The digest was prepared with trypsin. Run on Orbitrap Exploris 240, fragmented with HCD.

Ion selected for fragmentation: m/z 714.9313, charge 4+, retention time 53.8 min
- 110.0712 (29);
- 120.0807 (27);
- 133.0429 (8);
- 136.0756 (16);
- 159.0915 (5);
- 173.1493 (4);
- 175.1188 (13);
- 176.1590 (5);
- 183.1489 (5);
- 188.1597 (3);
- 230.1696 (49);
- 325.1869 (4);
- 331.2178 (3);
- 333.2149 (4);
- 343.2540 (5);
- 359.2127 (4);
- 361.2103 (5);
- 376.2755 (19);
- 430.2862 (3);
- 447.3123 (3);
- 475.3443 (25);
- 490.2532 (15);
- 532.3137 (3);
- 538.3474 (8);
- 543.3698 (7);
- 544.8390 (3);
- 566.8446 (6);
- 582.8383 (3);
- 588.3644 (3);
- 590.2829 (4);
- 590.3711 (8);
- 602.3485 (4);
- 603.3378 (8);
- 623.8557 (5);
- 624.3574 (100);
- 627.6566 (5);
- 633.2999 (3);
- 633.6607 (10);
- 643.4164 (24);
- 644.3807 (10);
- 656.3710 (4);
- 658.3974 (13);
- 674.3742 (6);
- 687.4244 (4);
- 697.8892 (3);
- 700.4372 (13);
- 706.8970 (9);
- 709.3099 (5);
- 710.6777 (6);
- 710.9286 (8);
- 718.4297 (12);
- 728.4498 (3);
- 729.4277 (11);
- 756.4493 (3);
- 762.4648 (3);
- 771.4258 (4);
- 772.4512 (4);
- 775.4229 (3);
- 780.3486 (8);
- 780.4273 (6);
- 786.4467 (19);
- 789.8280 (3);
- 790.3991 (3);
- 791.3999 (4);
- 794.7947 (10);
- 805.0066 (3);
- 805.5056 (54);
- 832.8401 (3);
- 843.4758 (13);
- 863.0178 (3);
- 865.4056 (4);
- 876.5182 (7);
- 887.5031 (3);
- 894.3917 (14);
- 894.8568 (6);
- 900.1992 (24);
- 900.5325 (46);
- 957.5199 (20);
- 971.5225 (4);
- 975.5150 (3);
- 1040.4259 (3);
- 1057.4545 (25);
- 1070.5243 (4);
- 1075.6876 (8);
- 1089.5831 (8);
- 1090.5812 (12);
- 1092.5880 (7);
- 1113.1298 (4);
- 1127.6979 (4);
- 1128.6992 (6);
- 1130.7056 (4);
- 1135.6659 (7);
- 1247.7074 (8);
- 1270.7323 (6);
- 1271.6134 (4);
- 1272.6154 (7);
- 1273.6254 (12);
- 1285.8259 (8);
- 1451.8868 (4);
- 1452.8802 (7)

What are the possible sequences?
(+229.16)-MEIATK(+229.16)DPLNPIK(+229.16)QDVK(+229.16) [very strong]

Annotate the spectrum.
b7^2 624.3574, y10^2 805.5056, intact tag 230.1696, y2 475.3443, y7^2 643.4164, b10^2 786.4467, y1 376.2755, b2 490.2532, y8^2 700.4372, y4 718.4297, b9^2 729.4277, b15^3 794.7947, y7 1285.8259, y5 1075.6876, y3 590.3711, b7 1247.7074, precursor-NH3^4 iso1 710.9286, b3 603.3378, y5^2 538.3474, b6^2 566.8446, precursor-NH3^4 710.6777, b4 674.3742, b1 361.2103, internal-PLN 325.1869, y14^2 1127.6979, a1 333.2149, y16^3 832.8401, y13^3 728.4498, b14^3 756.4493, y11^2 863.0178, b5 775.4229, y15^3 789.8280

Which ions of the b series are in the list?
b1, b2, b3, b4, b5, b6, b7, b9, b10, b14 and b15.